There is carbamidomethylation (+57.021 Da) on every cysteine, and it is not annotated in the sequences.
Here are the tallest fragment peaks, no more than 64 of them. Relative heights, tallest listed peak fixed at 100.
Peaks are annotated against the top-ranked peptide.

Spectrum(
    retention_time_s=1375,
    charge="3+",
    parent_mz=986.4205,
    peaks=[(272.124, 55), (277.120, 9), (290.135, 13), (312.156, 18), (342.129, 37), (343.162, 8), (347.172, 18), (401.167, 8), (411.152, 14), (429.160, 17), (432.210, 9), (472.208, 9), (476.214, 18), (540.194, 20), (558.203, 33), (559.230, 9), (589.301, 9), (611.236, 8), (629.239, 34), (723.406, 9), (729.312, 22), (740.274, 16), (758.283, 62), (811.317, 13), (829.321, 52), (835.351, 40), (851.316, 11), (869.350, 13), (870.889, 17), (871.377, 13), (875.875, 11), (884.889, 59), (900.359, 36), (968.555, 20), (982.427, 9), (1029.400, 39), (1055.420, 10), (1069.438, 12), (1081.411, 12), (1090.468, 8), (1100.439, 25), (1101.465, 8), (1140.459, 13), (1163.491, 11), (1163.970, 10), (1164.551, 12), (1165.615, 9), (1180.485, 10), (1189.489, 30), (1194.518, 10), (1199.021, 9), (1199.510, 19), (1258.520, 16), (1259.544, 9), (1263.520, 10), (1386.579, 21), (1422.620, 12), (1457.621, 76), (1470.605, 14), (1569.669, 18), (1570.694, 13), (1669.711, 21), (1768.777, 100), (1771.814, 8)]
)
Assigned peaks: 290.135 [y3 +EAA], 432.210 [y5 +AA], 1189.489 [y12], 347.172 [b3 +AQF], 476.214 [b4 +E], 589.301 [b5 +L], 1386.579 [b12], 1457.621 [b13 +A], 729.312 [b13^2+], 1669.711 [b15 +PD], 835.351 [b15^2+], 1768.777 [b16 +V], 884.889 [b16^2+], 1163.491 [b21^2+], 1199.021 [b22^2+ +A], 1263.520 [b23^2+ +E], 272.124 [y3-H2O], 343.162 [y4-H2O], 875.875 [b16-H2O^2+], 982.427 [b18-NH3^2+], 1090.468 [b20-NH3^2+], 277.120 [FE internal], 312.156 [PDV internal], 342.129 [PDE internal], 401.167 [EAEA internal], 429.160 [PDES internal], 558.203 [PDESE internal], 629.239 [PDESEA internal]
Top candidate: AQFELTEGEHEDAPDVPDESEAEAAEAA, 90%
Formula: C123H181N31O54
Calculated monoisotopic mass: 2956.2370 Da
Explained intensity: 54%
Backbone bonds with an ion: 11 of 27

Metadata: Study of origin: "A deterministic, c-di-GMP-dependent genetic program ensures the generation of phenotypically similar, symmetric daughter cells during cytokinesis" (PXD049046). Origin (species): Myxococcus xanthus. The study asks how the diguanylate cyclase DmxA is recruited to the cell division site in Myxococcus xanthus and how its cytokinesis-timed c-di-GMP burst yields phenotypically similar daughter cells. Proximity labelling with miniTurbo-tagged baits (DmxA, FtsK) versus an sfGFP-miniTurbo control was used in cephalexin-treated cells to find divisome partners. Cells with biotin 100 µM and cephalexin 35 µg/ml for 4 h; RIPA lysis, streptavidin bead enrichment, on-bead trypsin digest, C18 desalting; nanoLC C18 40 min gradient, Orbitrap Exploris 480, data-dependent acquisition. Protein cleavage by trypsin. How were the spectra acquired? On Orbitrap Exploris 480, using HCD.